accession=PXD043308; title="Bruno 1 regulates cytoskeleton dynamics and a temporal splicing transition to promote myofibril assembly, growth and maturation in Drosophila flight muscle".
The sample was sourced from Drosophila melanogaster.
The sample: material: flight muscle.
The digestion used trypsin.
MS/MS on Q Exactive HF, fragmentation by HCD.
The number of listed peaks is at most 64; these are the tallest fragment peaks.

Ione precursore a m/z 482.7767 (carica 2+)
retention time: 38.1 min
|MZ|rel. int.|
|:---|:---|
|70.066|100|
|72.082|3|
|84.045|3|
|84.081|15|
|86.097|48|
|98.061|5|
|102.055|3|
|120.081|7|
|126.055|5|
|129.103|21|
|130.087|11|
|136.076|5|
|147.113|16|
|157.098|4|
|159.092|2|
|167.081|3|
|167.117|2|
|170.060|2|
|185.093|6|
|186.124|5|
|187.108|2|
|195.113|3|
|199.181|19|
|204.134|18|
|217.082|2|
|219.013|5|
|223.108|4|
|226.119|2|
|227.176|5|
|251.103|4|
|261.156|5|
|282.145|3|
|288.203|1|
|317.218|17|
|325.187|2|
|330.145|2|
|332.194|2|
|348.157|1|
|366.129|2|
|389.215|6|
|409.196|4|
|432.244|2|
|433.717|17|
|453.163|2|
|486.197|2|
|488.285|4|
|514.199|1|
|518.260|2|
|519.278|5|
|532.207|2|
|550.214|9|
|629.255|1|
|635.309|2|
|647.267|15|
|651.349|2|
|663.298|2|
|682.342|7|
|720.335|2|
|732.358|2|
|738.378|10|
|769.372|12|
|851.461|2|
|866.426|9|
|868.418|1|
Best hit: ILSYVGANK
Assignment confidence: 0.99
Mods: none
Elemental formula: C44H73N11O13
Monoisotopic mass: 963.5389 Da
Mass error: -0.1 ppm
Matched intensity: 36%
Bonds covered: 8 of 8
Taxon: Drosophila melanogaster
Residues the ladder does not order: none
Peak labels: Imm-V = 72.082; Imm-K-NH3 = 84.081; Imm-L/I = 86.097; y1-H2O = 129.103; y1-NH3 = 130.087; Imm-Y = 136.076; y1 = 147.113; y4++ = 195.113; a2 = 199.181; b2 = 227.176; y2 = 261.156; y3 = 332.194; y4 = 389.215; y5 = 488.285; y6 = 651.349; y7 = 738.378; y8 = 851.461